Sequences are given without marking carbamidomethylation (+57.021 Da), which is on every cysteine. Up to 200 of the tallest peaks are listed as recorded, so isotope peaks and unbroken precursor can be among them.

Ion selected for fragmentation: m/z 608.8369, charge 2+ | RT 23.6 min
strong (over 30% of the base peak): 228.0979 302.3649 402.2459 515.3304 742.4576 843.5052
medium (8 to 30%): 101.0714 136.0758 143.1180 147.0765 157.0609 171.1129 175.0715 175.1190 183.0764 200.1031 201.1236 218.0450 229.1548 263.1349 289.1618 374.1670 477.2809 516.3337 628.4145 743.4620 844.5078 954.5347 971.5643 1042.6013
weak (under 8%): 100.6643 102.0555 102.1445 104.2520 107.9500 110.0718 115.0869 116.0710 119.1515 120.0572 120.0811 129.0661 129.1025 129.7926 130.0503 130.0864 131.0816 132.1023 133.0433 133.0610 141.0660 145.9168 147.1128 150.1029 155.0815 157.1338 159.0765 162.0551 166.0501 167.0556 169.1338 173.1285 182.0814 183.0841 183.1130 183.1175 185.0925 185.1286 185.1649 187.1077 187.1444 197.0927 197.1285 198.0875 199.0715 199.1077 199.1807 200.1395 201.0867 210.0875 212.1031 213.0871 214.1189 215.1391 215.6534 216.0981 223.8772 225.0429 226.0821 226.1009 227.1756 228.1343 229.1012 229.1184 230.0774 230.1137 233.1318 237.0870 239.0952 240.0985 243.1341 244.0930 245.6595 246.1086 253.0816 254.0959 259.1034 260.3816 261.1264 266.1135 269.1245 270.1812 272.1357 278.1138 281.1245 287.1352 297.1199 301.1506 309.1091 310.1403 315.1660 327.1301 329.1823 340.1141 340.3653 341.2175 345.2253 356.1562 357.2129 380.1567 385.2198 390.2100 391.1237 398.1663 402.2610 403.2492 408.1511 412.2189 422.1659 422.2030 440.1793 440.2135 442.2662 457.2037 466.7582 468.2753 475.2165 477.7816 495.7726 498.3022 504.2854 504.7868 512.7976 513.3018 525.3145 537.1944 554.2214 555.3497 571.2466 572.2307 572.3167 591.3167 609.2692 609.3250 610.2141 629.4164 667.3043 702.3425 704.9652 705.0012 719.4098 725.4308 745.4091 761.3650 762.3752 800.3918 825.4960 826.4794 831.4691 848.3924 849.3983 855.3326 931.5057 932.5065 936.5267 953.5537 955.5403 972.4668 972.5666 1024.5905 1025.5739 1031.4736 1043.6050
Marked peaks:
y1 +R	175.1190
y2 +N	289.1618
y3 +L	402.2459
y4 +L	515.3304
y5 +I	628.4145
y6 +N	742.4576
y7 +T	843.5052
y8 +Q	971.5643
y9 +A	1042.6013
b2 +SS	175.0715
b3 +A	246.1086
b4 +Q	374.1670
b5 +T	475.2165
b7 +NI	702.3425
y2-NH3	272.1357
y3-NH3	385.2198
y4-NH3	498.3022
y6-NH3	725.4308
y7-H2O	825.4960
y7-NH3	826.4794
y8-H2O	953.5537
y8-NH3	954.5347
y8-H2O++	477.2809
y9-H2O	1024.5905
y9-NH3	1025.5739
y9-H2O++	512.7976
b2-H2O	157.0609
b3-H2O	228.0979
b4-H2O	356.1562
b5-H2O	457.2037
b6-H2O	571.2466
b6-NH3	572.2307
a2	147.0765
SA-CO internal	131.0816
SA-H2O internal	141.0660
SA internal	159.0765
TN-H2O internal	198.0875
IL-CO internal	199.1807
AQ internal	200.1031
NI-CO internal	200.1395
QT-H2O internal	212.1031
TN internal	216.0981
IL internal	227.1756
NI internal	228.1343
QT internal	230.1137
SAQ-H2O internal	269.1245
SAQ internal	287.1352
AQT internal	301.1506
TNI internal	329.1823
NIL internal	341.2175
TNIL internal	442.2662
Imm-Q	101.0714
b3-H2O isotope	229.1012
y3 isotope	403.2492
y8-H2O++ isotope	477.7816
y4 isotope	516.3337
y5 isotope	629.4164
y6 isotope	743.4620
y7 isotope	844.5078
y8-NH3 isotope	955.5403
y8 isotope	972.5666
y9 isotope	1043.6050
ID: SSAQTNILLNR
Match confidence: confident
Modifications: none
Elemental formula: C50H89N17O18
Calculated monoisotopic mass: 1215.6571 Da
Intensity explained: 65%
Bonds covered: 9 of 10
Measured neutral mass: 1215.659 Da

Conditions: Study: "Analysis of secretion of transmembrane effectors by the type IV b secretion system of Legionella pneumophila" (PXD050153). In terms of species, the sample is from Legionella pneumophila. Peptides were produced with trypsin as the protease. Acquisition details: instrument Q Exactive, fragmentation HCD.